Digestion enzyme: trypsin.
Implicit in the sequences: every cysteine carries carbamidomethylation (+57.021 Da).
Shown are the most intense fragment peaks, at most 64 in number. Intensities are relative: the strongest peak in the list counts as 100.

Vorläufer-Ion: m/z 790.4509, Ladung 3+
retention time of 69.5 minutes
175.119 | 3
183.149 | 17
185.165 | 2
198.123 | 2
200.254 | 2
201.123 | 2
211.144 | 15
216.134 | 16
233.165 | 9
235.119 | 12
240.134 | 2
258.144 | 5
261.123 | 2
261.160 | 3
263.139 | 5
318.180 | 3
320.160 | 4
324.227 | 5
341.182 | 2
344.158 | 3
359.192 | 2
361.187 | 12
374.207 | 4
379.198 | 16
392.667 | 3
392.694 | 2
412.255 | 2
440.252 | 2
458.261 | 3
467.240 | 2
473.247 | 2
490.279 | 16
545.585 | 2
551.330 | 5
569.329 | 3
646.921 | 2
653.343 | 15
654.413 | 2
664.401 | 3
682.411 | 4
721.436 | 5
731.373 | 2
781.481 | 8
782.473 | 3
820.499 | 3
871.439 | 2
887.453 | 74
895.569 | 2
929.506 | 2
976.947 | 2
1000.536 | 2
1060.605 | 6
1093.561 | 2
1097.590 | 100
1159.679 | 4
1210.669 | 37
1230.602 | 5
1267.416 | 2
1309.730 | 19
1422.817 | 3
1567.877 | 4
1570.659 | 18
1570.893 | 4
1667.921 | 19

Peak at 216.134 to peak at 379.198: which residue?
The observed gap, 163.064, agrees with the residue mass of tyrosine (Y), 163.063.

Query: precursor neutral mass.
In daltons, 2368.331, from (m/z − 1.00728) × 3.

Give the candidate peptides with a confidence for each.
SKYPLITGSLVLPIPHYPAFR
Confidence: almost certain, 99%

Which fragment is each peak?
y1 = 175.119 | y4 = 490.279 | y5 = 653.343 | y7 = 887.453 | y8 = 1000.536 | y9 = 1097.590 | y10 = 1210.669 | y11 = 1309.730 | y12 = 1422.817 | y15 = 1667.921 | b2 = 216.134 | b3 = 379.198 | b10 = 1060.605 | b11 = 1159.679 | y4-17 = 473.247 | b2-18 = 198.123 | b3-18 = 361.187 | b9-18 = 929.506 | b15-18^2 = 781.481 | internal PL-28 = 183.149 | internal SL = 201.123 | internal PL = 211.144 | internal PH = 235.119 | internal GSL-18 = 240.134 | internal GSL = 258.144 | internal YP = 261.123 | internal PLI = 324.227 | internal ITGS = 359.192 | internal YPL = 374.207 | internal PLITGS = 569.329

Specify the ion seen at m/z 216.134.
At m/z 216.134 the ion is b2, which denotes the first 2 residues (SK), charge 1+.

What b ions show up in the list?
b2, b3, b10 and b11.